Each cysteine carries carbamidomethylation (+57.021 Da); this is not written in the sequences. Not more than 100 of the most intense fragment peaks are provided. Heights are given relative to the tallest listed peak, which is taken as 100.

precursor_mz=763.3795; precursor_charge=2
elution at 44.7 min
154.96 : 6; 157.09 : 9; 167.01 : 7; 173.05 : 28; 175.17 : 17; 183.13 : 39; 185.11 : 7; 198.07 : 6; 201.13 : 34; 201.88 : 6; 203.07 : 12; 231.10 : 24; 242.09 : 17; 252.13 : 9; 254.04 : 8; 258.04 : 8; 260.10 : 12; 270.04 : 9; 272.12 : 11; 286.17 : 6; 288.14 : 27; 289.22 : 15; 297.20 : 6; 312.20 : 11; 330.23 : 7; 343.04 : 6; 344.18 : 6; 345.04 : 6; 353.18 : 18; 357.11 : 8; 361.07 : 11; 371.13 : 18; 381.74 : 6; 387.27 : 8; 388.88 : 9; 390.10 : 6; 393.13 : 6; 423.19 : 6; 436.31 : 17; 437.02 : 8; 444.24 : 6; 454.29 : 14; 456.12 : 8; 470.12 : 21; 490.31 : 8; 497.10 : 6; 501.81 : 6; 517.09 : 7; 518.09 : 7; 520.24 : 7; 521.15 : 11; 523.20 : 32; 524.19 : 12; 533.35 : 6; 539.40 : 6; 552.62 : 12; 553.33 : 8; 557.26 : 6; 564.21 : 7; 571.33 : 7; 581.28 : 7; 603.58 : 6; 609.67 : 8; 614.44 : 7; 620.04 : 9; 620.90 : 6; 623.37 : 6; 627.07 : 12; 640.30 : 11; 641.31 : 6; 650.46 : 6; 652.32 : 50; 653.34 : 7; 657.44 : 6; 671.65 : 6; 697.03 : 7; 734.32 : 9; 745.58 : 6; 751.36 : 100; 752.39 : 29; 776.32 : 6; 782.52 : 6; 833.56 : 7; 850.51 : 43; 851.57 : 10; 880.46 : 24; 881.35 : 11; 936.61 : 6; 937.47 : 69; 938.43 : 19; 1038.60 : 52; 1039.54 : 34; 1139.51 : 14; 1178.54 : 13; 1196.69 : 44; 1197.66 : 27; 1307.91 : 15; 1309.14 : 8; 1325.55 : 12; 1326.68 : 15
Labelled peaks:
ion	m/z
y1	175.17
y2	289.22
y3	436.31
y4	523.20
y5	652.32
y6	751.36
y7	850.51
y8	937.47
y9	1038.60
y10	1139.51
y11	1196.69
y12	1325.55
b2	201.13
b3	330.23
b4	387.27
y1-18	157.09
y2-17	272.12
y6-17	734.32
y7-17	833.56
b2-18	183.13
b3-18	312.20
b6-18	571.33
a2	173.05
y4 iso1	524.19
y5 iso1	653.34
y6 iso1	752.39
y7 iso1	851.57
y8 iso1	938.43
y9 iso1	1039.54
y11 iso1	1197.66
Peptide candidates:
- VTQ(deam)GTTSVVQ(deam)SFNR (prob. 0.98)
PTMs: deamidation on Q3 and deamidation on Q10 | Chemical formula: C64H104N18O25 | Share of listed intensity explained: 55% | Neutral mass: 1524.744 Da | Order not fixed by the main ion series: V1-T2

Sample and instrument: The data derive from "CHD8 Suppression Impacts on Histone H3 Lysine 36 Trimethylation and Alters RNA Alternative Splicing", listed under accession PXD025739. The sample under study is from Homo sapiens. Sample conditions: strain: iPSC-derived neural progenitor line GM8330-8; material: nuclear fraction; treatment: CHD8 immunoprecipitation (antibody NB100-60418, C-terminal); extract: co-immunoprecipitate, in-gel trypsin digest. Protein cleavage by trypsin. Instrument = Orbitrap Fusion; fragmentation = HCD. Low-resolution MS/MS; allow 0.5 m/z on fragment masses.